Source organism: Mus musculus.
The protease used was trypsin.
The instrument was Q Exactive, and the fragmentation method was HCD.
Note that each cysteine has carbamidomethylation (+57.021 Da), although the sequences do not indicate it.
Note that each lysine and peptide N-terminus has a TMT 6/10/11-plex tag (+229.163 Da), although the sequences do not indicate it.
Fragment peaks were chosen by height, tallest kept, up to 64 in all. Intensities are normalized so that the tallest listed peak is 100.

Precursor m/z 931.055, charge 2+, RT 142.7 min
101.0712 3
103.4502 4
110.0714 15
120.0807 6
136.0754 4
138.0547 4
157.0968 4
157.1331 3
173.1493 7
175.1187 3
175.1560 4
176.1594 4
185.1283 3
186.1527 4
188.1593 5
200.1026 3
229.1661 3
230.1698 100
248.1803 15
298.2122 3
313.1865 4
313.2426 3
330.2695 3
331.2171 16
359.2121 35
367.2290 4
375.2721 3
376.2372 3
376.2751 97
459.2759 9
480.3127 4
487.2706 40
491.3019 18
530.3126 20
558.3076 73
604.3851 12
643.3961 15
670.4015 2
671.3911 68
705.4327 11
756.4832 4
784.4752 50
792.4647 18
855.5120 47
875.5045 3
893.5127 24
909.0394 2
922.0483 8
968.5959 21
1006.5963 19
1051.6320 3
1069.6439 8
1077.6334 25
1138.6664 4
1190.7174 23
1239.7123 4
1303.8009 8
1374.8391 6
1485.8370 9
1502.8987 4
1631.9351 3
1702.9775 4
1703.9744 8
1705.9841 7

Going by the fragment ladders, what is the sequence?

The precursor's neutral mass is 1860.095 Da, given m/z 931.055 and charge 2+.

y-ion series, C-terminus onward, starting at 19.018 (water plus a proton):
y1 376.2751: +357.2573 = K(+229.16)
y2 491.3019: +115.0268 = D
y3 604.3851: +113.0832 = L/I
y4 705.4327: +101.0476 = T
y5 792.4647: +87.0320 = S
y6 893.5127: +101.0480 = T
y7 1006.5963: +113.0836 = L/I
y8 1077.6334: +71.0371 = A
y9 1190.7174: +113.0840 = L/I
y10 1303.8009: +113.0835 = L/I
y11 1374.8391: +71.0382 = A
y12 1502.8987: +128.0596 = Q
How far from the last y ion to MH+? 358.20 = E with the terminal +229.16

Reading from the N-terminal end, the b series starts at a proton (1.007):
b1 359.2121: +358.2048 = E with the terminal +229.16
b2 487.2706: +128.0585 = Q
b3 558.3076: +71.0370 = A
b4 671.3911: +113.0835 = L/I
b5 784.4752: +113.0841 = L/I
b6 855.5120: +71.0368 = A
b7 968.5959: +113.0839 = L/I
b8 1069.6439: +101.0480 = T
b(n) 1485.8370: +416.1931 = a gap, left open
Whole peptide (MH+, less water) minus the last b ion: 357.26 = K(+229.16)

Assigned peptide EQAILALTSTLDK, theoretical mass 1860.097 Da. Telling L from I takes more than these masses.

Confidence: very high
Peak labels: {"376.2751": "y1", "491.3019": "y2", "604.3851": "y3", "705.4327": "y4", "792.4647": "y5", "893.5127": "y6", "1006.5963": "y7", "1077.6334": "y8", "1190.7174": "y9", "1303.8009": "y10", "1374.8391": "y11", "1502.8987": "y12", "359.2121": "b1", "487.2706": "b2", "558.3076": "b3", "671.3911": "b4", "784.4752": "b5", "855.5120": "b6", "968.5959": "b7", "1069.6439": "b8", "1485.8370": "b12", "875.5045": "y6-18", "643.3961": "y10-18^2", "1051.6320": "b8-18", "1138.6664": "b9-18", "1239.7123": "b10-18", "331.2171": "a1", "459.2759": "a2", "530.3126": "a3", "756.4832": "a5", "922.0483": "precursor-18^2", "157.1331": "int. AI-28", "185.1283": "int. AI", "200.1026": "int. QA", "298.2122": "int. AIL", "313.1865": "int. QAI", "101.0712": "imm(Q)", "230.1698": "tag ion"}